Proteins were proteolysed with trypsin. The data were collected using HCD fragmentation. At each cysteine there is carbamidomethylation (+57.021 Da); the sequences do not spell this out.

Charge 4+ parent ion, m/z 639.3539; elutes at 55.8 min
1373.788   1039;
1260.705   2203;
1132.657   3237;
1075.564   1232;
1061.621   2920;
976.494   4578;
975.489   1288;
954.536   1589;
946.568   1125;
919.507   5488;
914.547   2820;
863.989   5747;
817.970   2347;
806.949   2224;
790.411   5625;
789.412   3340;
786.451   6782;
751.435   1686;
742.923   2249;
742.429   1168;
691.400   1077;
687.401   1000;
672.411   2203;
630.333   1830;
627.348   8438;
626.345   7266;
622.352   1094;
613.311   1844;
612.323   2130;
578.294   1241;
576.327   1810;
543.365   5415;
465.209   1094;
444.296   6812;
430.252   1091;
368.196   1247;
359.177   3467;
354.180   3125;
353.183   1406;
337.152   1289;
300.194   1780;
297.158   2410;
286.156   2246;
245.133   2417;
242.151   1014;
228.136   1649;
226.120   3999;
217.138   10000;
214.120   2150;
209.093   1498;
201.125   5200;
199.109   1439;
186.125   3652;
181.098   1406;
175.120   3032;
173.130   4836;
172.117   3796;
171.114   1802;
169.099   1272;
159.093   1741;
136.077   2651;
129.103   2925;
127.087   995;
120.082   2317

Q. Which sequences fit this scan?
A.
* MLNVTAPTPQQLQAFKNEVGVLR [99%]

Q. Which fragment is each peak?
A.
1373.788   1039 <y12>;
1260.705   2203 <y11>;
1132.657   3237 <y10>;
1075.564   1232 <b20-18(2+)>;
1061.621   2920 <y9>;
976.494   4578 <?>;
975.489   1288 <?>;
954.536   1589 <?>;
946.568   1125 <?>;
919.507   5488 <?>;
914.547   2820 <y8>;
863.989   5747 <y15(2+)>;
817.970   2347 <?>;
806.949   2224 <y14-17(2+)>;
790.411   5625 <?>;
789.412   3340 <?>;
786.451   6782 <y7>;
751.435   1686 <y13(2+)>;
742.923   2249 <y13-17(2+)>;
742.429   1168 <y13-18(2+)>;
691.400   1077 <?>;
687.401   1000 <y12(2+)>;
672.411   2203 <y6>;
630.333   1830 <b6>;
627.348   8438 <?>;
626.345   7266 <?>;
622.352   1094 <y11-17(2+)>;
613.311   1844 <b6-17>;
612.323   2130 <b6-18>;
578.294   1241 <?>;
576.327   1810 <y15(3+)>;
543.365   5415 <y5>;
465.209   1094 <?>;
444.296   6812 <y4>;
430.252   1091 <?>;
368.196   1247 <?>;
359.177   3467 <b3>;
354.180   3125 <internal PQQ>;
353.183   1406 <?>;
337.152   1289 <?>;
300.194   1780 <?>;
297.158   2410 <?>;
286.156   2246 <?>;
245.133   2417 <b2>;
242.151   1014 <internal QL>;
228.136   1649 <internal LN>;
226.120   3999 <internal PQ>;
217.138   10000 <a2>;
214.120   2150 <internal NV>;
209.093   1498 <?>;
201.125   5200 <?>;
199.109   1439 <internal PT>;
186.125   3652 <internal NV-28>;
181.098   1406 <internal PT-18>;
175.120   3032 <y1>;
173.130   4836 <?>;
172.117   3796 <?>;
171.114   1802 <internal PT-28>;
169.099   1272 <internal AP>;
159.093   1741 <?>;
136.077   2651 <?>;
129.103   2925 <?>;
127.087   995 <?>;
120.082   2317 <imm F>
Probable second peptide in the scan: SIVWYPPWAR (2+), giving b2 = 201.13, b3 = 300.19, y5 = 626.35, y6 = 789.41, y7 = 975.49